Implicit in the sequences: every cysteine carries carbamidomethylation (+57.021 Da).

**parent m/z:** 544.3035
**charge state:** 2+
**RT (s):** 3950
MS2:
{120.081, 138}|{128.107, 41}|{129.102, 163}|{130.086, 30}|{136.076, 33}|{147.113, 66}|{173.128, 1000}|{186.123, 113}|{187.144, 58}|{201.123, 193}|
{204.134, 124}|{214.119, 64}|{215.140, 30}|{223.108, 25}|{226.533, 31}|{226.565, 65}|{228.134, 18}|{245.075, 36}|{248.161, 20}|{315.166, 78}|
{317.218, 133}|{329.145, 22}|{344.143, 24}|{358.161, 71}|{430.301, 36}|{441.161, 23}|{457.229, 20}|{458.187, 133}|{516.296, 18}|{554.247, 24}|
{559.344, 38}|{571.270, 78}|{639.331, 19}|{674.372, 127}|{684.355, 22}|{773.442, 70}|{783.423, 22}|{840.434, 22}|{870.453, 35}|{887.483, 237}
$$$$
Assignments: {"y1 +K": 147.113, "y2 +G": 204.134, "y3 +I": 317.218, "y4 +I": 430.301, "y5 +E": 559.344, "y6 +D": 674.372, "y7 +V": 773.442, "y8 +N": 887.483, "b2 +SI": 201.123, "b3 +N": 315.166, "y1-H2O": 129.102, "y1-NH3": 130.086, "y2-H2O": 186.123, "y8-NH3": 870.453, "a2": 173.128, "int NV": 214.119, "int IN": 228.134, "int DE": 245.075, "int NVD": 329.145, "int VDE": 344.143, "int DEI": 358.161, "int VDEI": 457.229, "int NVDE": 458.187}
Best hit: SINVDEIIGK - 99%
Chemical formula: C47H82N12O17; Error: +0.3 ppm; Cleavages seen: 8 of 9; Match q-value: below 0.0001; From protein: Membrane protein implicated in regulation of membrane protease activity (Ferpe_0944, H9UC11); Residues: 79-88

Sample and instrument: Organism: Fervidobacterium pennivorans DSM 9078. Proteins were digested with trypsin. Source instrument: Orbitrap Exploris 480.